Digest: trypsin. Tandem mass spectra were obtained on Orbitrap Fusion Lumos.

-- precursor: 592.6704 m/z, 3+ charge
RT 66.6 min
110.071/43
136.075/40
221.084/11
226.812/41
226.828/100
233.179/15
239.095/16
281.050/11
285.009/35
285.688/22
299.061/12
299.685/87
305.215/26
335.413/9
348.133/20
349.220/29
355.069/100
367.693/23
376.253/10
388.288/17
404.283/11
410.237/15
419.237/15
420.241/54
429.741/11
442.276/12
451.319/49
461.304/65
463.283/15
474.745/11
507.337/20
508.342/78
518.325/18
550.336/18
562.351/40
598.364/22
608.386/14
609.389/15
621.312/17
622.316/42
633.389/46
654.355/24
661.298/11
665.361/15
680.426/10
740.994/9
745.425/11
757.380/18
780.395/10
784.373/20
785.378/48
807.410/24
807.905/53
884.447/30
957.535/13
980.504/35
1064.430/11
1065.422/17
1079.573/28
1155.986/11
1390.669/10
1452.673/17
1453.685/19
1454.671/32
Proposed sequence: (+304.21)-GVHVVTVN(+0.98)DYLVR (98%)
Mods: a TMTpro tag on the N-terminus and deamidation on N8
Theoretical neutral mass: 1774.9902 Da
Error: -0.5 ppm
Explained intensity: 24%
Bond coverage: 7 of 12
Source protein: Protein translocase subunit SecA (secA, Q6MR29)
Taxon: Bdellovibrio bacteriovorus
Order not fixed by the main ion series: G1-V2, T6-V7, Y10-R13
Labelled peaks: imm(H) 110.071, imm(Y) 136.075, b3^2+ 299.685, whole tag 305.215, b4^2+ 349.220, b2 461.304, y4 550.336, b3 598.364, y5 665.361, y6 780.395, y8 980.504, y9 1079.573